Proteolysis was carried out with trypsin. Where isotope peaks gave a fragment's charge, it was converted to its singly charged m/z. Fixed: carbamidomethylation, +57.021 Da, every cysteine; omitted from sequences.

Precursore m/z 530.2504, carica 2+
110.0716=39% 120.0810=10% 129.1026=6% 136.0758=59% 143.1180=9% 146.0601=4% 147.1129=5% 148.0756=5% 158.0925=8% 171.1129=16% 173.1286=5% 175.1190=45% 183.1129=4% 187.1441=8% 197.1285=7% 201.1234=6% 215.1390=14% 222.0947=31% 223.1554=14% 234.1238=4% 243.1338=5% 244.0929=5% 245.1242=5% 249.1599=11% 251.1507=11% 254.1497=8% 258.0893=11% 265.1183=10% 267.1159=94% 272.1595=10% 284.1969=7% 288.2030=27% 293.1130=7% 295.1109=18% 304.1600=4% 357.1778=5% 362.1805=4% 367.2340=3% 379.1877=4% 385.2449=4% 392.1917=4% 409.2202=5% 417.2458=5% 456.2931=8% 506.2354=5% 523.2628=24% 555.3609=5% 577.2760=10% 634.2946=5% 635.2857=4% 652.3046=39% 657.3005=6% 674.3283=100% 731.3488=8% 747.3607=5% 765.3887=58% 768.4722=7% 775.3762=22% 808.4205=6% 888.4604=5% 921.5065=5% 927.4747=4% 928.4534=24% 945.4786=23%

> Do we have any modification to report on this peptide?
The answer is no.

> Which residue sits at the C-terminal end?
Arginine (R)

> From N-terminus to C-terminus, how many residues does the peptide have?
It has 8 residues.

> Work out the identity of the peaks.
a2+ at 267.1159; Imm-Y at 136.0758; y6+ at 765.3887; y1+ at 175.1190; y5+ at 652.3046; y7+ at 928.4534; y4+ at 523.2628; b2+ at 295.1109; IE-CO internal at 215.1390; Imm-F at 120.0810; y1-NH3+ at 158.0925; IE internal at 243.1338; y2-NH3+ at 245.1242; y5-H2O+ at 634.2946; IEN internal at 357.1778; y4-NH3+ at 506.2354; EN internal at 244.0929; y3+ at 409.2202; y3-NH3+ at 392.1917

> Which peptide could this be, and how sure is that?
MYIENFSR - 0.99

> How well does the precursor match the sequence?
m/z calculated: 530.2500. Resulting error: +0.7 ppm.

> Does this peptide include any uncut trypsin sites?
Count: 0.

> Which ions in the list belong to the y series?
y1, y3, y4, y5, y6 and y7.